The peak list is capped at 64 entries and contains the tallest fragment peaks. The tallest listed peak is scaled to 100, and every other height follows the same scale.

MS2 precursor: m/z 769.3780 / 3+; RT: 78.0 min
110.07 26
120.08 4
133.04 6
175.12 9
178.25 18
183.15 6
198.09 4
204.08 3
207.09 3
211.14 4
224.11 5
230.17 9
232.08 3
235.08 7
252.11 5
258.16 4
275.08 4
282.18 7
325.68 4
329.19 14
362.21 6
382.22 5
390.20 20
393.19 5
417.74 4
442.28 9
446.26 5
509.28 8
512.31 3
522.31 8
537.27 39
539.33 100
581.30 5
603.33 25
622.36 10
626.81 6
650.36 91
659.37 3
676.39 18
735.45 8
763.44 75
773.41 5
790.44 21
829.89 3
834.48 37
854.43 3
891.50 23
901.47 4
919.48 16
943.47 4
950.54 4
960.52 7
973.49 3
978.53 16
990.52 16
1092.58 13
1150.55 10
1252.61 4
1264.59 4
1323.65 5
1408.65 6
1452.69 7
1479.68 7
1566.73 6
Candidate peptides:
#1 [TMT6plex]-C[Carbamidomethyl]FLIAGSNC[Carbamidomethyl]AENHPIAM[Oxidation]R 0.99
Theoretical neutral mass: 2305.0969 Da
Intensity explained: 89%
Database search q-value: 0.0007
Protein match: Formate dehydrogenase, alpha subunit (Dhaf_4271, B8FUK6)
Taxon: Desulfitobacterium hafniense
Order not fixed by the main ion series: P14-I15, A16-M17
Ions assigned:
* 175.12 = y1
* 393.19 = y3
* 603.33 = y5
* 854.43 = y7
* 390.20 = b1
* 537.27 = b2
* 650.36 = b3
* 763.44 = b4
* 834.48 = b5
* 891.50 = b6
* 978.53 = b7
* 1092.58 = b8
* 1252.61 = b9
* 1323.65 = b10
* 1452.69 = b11
* 1566.73 = b12
* 258.16 = y2-64
* 329.19 = y3-64
* 442.28 = y4-64
* 539.33 = y5-64
* 676.39 = y6-64
* 790.44 = y7-64
* 919.48 = y8-64
* 990.52 = y9-64
* 1150.55 = y10-64
* 1264.59 = y11-64
* 1408.65 = y13-64
* 1479.68 = y14-64
* 960.52 = b7-18
* 362.21 = a1
* 509.28 = a2
* 622.36 = a3
* 735.45 = a4
* 950.54 = a7
* 183.15 = int PI-28
* 204.08 = int C[Carbamidomethyl]A-28
* 211.14 = int PI
* 224.11 = int NH-28
* 232.08 = int C[Carbamidomethyl]A
* 252.11 = int NH
* 275.08 = int NC[Carbamidomethyl]
* 282.18 = int PIA
* 110.07 = imm. H
* 120.08 = imm. F
* 133.04 = imm. C(cam)
* 230.17 = intact tag

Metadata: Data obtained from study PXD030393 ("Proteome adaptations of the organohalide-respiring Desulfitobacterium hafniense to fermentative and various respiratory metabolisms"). The sample derives from Desulfitobacterium hafniense DCB-2. Sample details: strain: DCB-2; material: cells; extract: OFF-Gel peptide fraction; fraction: 10. Digestion: trypsin. The mass spectrometer used was Orbitrap Fusion Lumos, with HCD as the fragmentation method.